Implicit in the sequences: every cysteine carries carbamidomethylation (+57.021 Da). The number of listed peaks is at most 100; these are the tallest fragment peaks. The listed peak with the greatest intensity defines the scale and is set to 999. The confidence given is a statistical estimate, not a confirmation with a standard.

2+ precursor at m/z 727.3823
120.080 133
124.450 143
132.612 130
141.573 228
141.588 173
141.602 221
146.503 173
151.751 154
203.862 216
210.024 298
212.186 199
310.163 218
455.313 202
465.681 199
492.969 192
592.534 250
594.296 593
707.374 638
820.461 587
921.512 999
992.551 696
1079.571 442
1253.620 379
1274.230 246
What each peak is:
ion	m/z
y5	594.296
y6	707.374
y7	820.461
y8	921.512
y9	992.551
y10	1079.571
y12	1253.620
Candidates, best first: {"LSSSSATLLNSPDR[Label:13C(6)]": 0.99}
Modifications: a heavy SILAC label on R14
Backbone bonds with an ion: 7 of 13
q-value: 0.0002
Taxon: Homo sapiens

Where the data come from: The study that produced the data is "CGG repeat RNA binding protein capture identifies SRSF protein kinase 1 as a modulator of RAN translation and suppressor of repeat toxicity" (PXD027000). Sample organism: Homo sapiens. Triplex SILAC HEK293T, PP7-tagged RNA baits captured with PCP-3xFLAG on M2 FLAG beads; on-bead DTT reduction and trypsin digestion; 50 cm PepMap C18 nano-LC, 180 min gradient; Orbitrap Fusion. The sample: strain: HEK293T; material: cells; extract: FLAG pull-down of PP7-tagged RNA. Protein digestion was performed with trypsin. Recorded with HCD fragmentation (instrument: Orbitrap Fusion).